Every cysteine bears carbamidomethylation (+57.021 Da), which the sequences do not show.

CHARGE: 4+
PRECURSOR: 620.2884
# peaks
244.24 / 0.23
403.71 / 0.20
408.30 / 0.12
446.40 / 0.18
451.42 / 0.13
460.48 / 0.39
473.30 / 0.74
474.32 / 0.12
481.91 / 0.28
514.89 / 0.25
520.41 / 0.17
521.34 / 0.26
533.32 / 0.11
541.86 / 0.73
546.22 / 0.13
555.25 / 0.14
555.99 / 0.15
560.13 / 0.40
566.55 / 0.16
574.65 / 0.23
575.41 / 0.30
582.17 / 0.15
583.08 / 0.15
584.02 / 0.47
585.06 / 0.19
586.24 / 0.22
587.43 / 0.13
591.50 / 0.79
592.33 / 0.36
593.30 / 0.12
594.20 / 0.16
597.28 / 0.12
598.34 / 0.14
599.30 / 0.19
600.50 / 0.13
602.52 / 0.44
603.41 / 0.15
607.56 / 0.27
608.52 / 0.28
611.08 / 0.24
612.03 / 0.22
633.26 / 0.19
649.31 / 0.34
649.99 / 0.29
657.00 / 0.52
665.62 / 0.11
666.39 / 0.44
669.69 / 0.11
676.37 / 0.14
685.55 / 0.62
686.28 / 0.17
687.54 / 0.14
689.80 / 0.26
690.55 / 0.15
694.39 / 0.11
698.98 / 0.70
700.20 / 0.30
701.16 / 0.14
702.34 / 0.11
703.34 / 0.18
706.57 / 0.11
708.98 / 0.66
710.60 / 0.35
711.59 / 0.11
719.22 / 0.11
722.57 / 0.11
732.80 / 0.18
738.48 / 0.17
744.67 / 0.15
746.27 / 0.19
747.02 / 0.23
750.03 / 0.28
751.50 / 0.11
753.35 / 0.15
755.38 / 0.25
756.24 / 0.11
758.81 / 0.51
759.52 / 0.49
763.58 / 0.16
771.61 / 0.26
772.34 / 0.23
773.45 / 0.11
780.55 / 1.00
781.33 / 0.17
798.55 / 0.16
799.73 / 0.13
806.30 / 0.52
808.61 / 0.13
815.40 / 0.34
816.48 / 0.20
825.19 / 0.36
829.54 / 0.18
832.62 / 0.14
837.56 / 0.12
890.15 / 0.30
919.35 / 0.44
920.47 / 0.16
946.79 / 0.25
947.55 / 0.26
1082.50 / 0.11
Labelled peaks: y_2 at 244.24, b_7++ at 403.71, b_8++ at 460.48, y_4 at 473.30, y_4 isotope at 474.32, b_9++ at 541.86, y_10++ at 584.02, y_5 at 586.24, b_10++ at 591.50, y_11++ at 649.31, b_11++ at 657.00, b_12++ at 685.55, y_12++ at 698.98, b_13++ at 758.81, y_13++ at 780.55, b_7 at 806.30, y_7 at 815.40, y_7 isotope at 816.48, b_14++ at 832.62, b_15++ at 890.15, b_8 at 919.35, b_8 isotope at 920.47, b_16++ at 946.79, b_9 at 1082.50
Call: SSMKQDEIYVMGFFDNLNDPK 99%
Monoisotopic mass: 2477.1243 Da
Precursor mass error: +0.1 ppm
Share of listed intensity explained: 40%
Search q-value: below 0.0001
Neutral mass: 2477.124 Da
Order not shown by the fragments: S1-E7, N18-D19, P20-K21

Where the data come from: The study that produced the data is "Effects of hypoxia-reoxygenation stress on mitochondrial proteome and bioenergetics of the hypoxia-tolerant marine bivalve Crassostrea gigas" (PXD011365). Taxon: Magallana gigas. Conditions of this sample: material: gill mitochondria; extract: phosphoprotein-enriched mitochondrial proteins. Digestion: trypsin. MS2 resolution: low (0.5 m/z tolerance).